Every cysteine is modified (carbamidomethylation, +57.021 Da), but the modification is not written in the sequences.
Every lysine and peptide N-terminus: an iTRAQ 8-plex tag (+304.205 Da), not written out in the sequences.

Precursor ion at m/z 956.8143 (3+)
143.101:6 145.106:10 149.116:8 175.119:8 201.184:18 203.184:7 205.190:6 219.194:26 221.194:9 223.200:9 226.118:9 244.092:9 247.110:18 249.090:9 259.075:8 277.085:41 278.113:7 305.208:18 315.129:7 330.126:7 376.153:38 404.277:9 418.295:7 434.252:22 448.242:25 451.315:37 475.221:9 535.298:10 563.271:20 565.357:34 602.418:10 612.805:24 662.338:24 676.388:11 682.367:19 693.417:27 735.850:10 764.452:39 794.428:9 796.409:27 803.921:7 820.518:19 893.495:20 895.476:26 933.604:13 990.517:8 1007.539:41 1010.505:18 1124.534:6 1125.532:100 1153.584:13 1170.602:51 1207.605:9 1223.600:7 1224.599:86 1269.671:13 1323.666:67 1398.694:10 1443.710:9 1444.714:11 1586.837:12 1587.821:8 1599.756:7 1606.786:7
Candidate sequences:
1) ETFNVDDVVM[Oxidation]EVYNEAQNK | 99%
Chemical formula: C110[13C]14H194N30[15N]2O43S
Monoisotopic mass: 2867.4109 Da
Mass error: +3.6 ppm
Intensity explained: 69%
Bond coverage: 18 of 18
Source protein: H(+)-transporting two-sector ATPase (PTTT1_LOCUS9686, A0A8J9X105)
Position in protein: 68-86
Measured neutral mass: 2867.421 Da
Explained peaks:
1125.532	b7
1224.599	b8
1323.666	b9
1170.602	y7
277.085	int. M[Oxidation]E
1007.539	y6
764.452	y4
376.153	int. VM[Oxidation]E
451.315	y1
565.357	y2
693.417	y3
796.409	b4
895.476	b5
434.252	b1
893.495	y5
682.367	b3
247.110	int. VM[Oxidation]
1010.505	b6
1269.671	y8
1153.584	y7-17
676.388	y3-17
1398.694	y9
535.298	b2
249.090	int. M[Oxidation]E-28
244.092	int. NE
475.221	int. VVM[Oxidation]E
259.075	int. M[Oxidation]E-18
990.517	y6-17
315.129	int. NEA
278.113	int. YN
1599.756	b11
330.126	int. VDD

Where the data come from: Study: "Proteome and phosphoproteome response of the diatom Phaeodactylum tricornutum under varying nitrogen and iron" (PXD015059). The specimen is from Phaeodactylum tricornutum. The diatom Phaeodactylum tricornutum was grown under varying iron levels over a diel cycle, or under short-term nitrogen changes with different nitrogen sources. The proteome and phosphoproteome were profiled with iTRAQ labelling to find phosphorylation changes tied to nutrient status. Sample details: material: cells. Proteolytic enzyme: trypsin. The mass spectrometer used for acquisition was LTQ Orbitrap Velos.